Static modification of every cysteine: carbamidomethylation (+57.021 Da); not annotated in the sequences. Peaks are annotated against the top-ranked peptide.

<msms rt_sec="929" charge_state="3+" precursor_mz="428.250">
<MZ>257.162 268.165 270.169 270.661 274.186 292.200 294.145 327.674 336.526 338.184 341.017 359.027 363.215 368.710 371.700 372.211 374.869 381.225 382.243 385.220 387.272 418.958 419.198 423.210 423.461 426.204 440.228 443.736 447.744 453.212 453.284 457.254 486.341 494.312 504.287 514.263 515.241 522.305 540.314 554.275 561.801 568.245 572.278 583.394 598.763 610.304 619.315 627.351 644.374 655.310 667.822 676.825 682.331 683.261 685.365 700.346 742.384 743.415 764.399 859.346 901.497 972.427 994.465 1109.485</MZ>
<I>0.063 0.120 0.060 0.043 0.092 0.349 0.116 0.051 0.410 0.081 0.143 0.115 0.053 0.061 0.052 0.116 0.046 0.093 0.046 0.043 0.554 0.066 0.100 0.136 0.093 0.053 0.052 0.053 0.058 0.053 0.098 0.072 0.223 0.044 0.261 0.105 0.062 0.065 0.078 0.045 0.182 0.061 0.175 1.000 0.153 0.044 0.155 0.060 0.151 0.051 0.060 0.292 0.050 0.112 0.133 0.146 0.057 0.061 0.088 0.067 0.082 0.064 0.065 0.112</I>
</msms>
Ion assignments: {"y(2) +VR": 274.186, "y(3) +L": 387.272, "y(4) +V": 486.341, "y(5) +P": 583.394, "y(5)++": 292.200, "y(6) +C": 743.415, "y(6)++": 372.211, "y(8) +AS": 901.497, "b(4)": 382.243, "b(5) +A": 453.284, "b(6) +S": 540.314, "b(6)++": 270.661, "b(7) +C": 700.346, "y(2)-NH3": 257.162, "b(6)-H2O": 522.305, "b(7)-H2O": 682.331, "b(9)-NH3++": 440.228, "int PVA": 268.165}
Rank 1: GKPVASCPVLVR (prob. 0.99)
Modified residues: only the fixed ones; Elemental formula: C56H99N17O15S; Intensity explained: 41%; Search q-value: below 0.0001; Protein's organism: Myxococcus xanthus; Stretches of unproven order: G1-V4, V11-R12

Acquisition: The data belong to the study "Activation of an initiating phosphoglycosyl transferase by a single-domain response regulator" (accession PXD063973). The analysed material came from Myxococcus xanthus DK 1622. Recorded for this sample: strain: DK1622 background; material: cells. Peptides were generated by digestion with trypsin. Instrument: Orbitrap Exploris 480 (fragmentation by HCD).